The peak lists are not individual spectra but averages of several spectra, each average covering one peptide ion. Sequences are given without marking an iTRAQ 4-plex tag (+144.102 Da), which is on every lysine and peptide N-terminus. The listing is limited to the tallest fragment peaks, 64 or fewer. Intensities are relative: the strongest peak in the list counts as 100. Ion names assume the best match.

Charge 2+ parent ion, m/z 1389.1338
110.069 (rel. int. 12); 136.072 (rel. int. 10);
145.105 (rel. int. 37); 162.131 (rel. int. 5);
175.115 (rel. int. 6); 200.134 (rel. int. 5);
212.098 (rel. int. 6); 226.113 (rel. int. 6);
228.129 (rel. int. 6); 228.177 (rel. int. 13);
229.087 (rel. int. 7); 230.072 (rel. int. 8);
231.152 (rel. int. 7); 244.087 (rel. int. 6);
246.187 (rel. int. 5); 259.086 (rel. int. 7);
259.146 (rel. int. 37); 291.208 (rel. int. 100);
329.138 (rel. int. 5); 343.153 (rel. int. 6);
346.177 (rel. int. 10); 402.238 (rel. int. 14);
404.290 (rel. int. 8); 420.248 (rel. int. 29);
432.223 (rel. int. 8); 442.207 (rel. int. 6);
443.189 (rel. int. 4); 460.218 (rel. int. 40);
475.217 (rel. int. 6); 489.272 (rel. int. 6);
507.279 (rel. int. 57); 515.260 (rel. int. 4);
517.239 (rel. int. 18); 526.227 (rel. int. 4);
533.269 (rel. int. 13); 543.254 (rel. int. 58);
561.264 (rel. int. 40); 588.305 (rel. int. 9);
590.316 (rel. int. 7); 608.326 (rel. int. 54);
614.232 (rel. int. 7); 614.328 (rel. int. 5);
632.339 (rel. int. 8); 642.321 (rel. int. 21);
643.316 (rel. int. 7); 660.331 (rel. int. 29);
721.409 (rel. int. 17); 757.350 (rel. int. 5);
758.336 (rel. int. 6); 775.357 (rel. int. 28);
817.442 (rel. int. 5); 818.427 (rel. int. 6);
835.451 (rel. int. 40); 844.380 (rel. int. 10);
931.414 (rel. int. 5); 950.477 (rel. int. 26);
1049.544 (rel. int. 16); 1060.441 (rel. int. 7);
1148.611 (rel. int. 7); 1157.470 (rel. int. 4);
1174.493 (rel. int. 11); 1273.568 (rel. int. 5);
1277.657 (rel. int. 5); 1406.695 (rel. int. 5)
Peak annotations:
mz,ion
145.105,cleaved tag
200.134,NL-CO internal
228.129,NL internal
230.072,DN internal
231.152,a1
244.087,EN internal
259.086,EE internal
259.146,b1
291.208,y1
329.138,VDN internal
343.153,ENV internal
346.177,b2
402.238,y2-H2O
420.248,y2
432.223,a3
442.207,b3-H2O
443.189,b3-NH3
460.218,b3
489.272,y3-H2O
507.279,y3
533.269,a4
543.254,b4-H2O
561.264,b4
590.316,y4-H2O
608.326,y4
632.339,a5
642.321,b5-H2O
643.316,b5-NH3
660.331,b5
721.409,y5
757.350,b6-H2O
758.336,b6-NH3
775.357,b6
817.442,y6-H2O
818.427,y6-NH3
835.451,y6
844.380,b7-H3PO4
931.414,b8-H3PO4
950.477,y7
1049.544,y8
1060.441,b9-H3PO4
1148.611,y9
1174.493,b10-H3PO4
1273.568,b11-H3PO4
1277.657,y10
1406.695,y11
Ranked matches:
1. NSNTVDS[+79.9663]SENVEEVVDNLTSEK [0.80]
2. NSNTVDSS[+79.9663]ENVEEVVDNLTSEK [0.20]
The doubt is over which residue is modified.

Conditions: The specimen is from Plasmodium falciparum. These are HCD spectra.